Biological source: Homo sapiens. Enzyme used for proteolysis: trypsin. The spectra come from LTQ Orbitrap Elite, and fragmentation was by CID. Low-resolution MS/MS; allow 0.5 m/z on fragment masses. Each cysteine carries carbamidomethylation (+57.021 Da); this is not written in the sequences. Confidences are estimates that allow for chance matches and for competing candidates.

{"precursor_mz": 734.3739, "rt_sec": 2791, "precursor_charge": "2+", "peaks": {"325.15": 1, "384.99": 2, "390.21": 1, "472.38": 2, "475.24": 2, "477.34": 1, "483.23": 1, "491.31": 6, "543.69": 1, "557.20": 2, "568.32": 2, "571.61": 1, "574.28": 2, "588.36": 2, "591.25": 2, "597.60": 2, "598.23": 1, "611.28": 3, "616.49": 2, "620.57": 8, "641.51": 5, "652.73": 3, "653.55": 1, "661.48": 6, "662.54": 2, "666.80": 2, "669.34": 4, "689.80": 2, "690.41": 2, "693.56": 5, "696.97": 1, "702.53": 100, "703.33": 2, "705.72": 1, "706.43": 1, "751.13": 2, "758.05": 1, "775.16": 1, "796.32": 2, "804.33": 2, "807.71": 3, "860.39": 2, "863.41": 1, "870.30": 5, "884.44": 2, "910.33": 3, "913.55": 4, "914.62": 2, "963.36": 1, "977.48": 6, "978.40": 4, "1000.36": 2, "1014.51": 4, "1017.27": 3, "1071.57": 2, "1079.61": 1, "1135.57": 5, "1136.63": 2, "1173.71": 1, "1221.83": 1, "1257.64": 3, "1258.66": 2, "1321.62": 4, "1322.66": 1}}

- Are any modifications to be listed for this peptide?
  Yes, the peptide has oxidation on M5.

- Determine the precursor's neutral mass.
  The neutral mass is 1466.733 Da, from (m/z − 1.00728) × 2.

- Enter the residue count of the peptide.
  12 residues in total.

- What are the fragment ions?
  491.31 -> y4, 620.57 -> y10²⁺, 977.48 -> b8, 1135.57 -> b10 +TG, 1321.62 -> b11 +W, 978.40 -> b8 isotope, 1136.63 -> b10 isotope, 1322.66 -> b11 isotope

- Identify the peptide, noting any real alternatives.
  IDRFM(ox)QAVTGWK [confident, 98%]